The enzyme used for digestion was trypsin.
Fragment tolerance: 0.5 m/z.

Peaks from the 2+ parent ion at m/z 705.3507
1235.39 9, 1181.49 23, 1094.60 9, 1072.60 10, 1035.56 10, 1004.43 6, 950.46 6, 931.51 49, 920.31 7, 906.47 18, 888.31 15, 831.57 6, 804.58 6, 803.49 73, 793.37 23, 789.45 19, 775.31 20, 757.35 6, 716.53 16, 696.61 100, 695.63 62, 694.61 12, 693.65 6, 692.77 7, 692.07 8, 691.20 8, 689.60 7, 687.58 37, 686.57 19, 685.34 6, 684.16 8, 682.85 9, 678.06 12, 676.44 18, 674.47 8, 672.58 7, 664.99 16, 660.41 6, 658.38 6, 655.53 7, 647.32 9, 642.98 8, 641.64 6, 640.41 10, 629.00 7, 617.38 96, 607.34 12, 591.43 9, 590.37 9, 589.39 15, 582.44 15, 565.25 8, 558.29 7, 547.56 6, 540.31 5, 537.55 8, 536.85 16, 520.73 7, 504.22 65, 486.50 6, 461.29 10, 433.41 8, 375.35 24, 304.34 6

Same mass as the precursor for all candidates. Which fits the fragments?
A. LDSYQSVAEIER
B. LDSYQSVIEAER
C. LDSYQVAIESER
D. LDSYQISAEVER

B fits best. Matched b and y ions by option: 13 for A, 17 for B, 10 for C and 9 for D.

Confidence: 99%
Identified fragments:
696.61 → precursor-H2O 2+
617.38 → y5
803.49 → y7
504.22 → y4
931.51 → y8
375.35 → y3
793.37 → b7
1181.49 → y10
676.44 → b6-H2O
906.47 → b8
716.53 → y6
582.44 → y10-H2O 2+
589.39 → b5-H2O
607.34 → b5
1035.56 → b9
461.29 → b4-H2O
591.43 → y10 2+
1094.60 → y9
804.58 → y7 isotope
304.34 → y2